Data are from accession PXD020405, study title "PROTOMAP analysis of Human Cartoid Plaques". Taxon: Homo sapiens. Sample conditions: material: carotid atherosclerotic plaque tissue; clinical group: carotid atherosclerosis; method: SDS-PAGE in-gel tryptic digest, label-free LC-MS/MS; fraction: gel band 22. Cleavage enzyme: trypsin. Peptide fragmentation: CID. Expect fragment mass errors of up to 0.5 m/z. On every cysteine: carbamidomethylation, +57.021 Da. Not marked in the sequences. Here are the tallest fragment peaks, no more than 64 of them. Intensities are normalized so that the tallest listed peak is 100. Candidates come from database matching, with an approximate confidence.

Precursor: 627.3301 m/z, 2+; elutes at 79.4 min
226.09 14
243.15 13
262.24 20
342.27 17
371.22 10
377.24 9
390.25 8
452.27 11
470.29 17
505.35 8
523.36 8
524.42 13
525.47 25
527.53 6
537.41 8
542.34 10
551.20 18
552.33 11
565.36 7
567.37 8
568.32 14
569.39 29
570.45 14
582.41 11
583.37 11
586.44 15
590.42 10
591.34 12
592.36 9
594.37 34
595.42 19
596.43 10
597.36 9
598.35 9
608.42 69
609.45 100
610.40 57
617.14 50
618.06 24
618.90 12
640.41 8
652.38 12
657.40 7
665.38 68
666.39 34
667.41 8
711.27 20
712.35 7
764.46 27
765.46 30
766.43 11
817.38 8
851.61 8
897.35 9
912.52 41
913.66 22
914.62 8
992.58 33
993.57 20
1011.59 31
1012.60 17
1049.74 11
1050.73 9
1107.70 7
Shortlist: {"NQVFLFKDDK": 0.99}
Molecular formula: C58H88N14O17
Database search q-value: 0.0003
Protein match: Macrophage metalloelastase (MMP12, P39900)
Protein positions: 342-351
Observed mass: 1252.646 Da
Peak assignments:
mz,ion
262.24,y2
377.24,y3
505.35,y4
652.38,y5
765.46,y6
912.52,y7
1011.59,y8
243.15,b2
342.27,b3
992.58,b8
1107.70,b9
226.09,b2-NH3
766.43,y6 isotope
913.66,y7 isotope
1012.60,y8 isotope